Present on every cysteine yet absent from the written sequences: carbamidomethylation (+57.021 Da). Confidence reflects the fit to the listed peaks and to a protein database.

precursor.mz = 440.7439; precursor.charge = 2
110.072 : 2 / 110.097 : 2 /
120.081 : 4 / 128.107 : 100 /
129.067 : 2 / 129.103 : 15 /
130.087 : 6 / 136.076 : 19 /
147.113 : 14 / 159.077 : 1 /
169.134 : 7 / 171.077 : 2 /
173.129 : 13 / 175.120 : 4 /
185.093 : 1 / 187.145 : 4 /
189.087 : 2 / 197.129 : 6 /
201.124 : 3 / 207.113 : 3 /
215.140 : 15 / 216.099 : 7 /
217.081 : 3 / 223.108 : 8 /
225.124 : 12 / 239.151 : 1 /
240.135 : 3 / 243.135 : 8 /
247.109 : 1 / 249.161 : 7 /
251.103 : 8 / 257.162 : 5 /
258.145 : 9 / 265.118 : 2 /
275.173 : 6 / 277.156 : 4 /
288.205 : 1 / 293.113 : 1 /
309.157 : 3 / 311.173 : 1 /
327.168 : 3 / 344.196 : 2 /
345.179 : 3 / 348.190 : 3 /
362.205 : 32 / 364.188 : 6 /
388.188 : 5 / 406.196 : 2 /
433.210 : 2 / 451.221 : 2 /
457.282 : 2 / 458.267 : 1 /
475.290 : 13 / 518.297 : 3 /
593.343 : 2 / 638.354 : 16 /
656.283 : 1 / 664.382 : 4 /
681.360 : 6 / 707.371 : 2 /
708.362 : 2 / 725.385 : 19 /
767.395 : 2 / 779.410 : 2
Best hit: (+42.01)-LSYISQK [85%]
Modified residues: acetylation on the N-terminus | Elemental formula: C40H65N9O13 | Precursor error: +3.5 ppm | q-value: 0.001 | From protein: Laminin subunit gamma-2 (LAMC2, Q13753) | Residues: 976-982 | Stretches of unproven order: none
Annotated peaks: 128.107 a1; 129.103 y1-H2O; 130.087 y1-NH3; 136.076 Imm-Y; 147.113 y1; 173.129 internal-IS-CO; 201.124 internal-IS; 215.140 a2; 216.099 internal-SQ; 223.108 internal-SY-CO; 225.124 b2-H2O; 243.135 b2; 249.161 internal-YI-CO; 251.103 internal-SY; 257.162 y2-H2O; 258.145 y2-NH3; 275.173 y2; 277.156 internal-YI; 344.196 y3-H2O; 345.179 y3-NH3; 362.205 y3; 364.188 internal-SYI; 388.188 b3-H2O; 406.196 b3; 451.221 internal-SYIS; 457.282 y4-H2O; 458.267 y4-NH3; 475.290 y4; 638.354 y5; 707.371 y6-H2O; 708.362 y6-NH3; 725.385 y6

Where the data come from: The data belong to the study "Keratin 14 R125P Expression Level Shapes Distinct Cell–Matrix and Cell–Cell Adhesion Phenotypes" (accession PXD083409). The origin of the sample is Homo sapiens. Conditions of this sample: material: integrin adhesion complexes from keratinocytes; time: 72 h culture; extract: DTBP-crosslinked integrin adhesion complex isolation, in-gel trypsin digestion. Enzyme: trypsin. The experiment used Q Exactive HF as its mass spectrometer.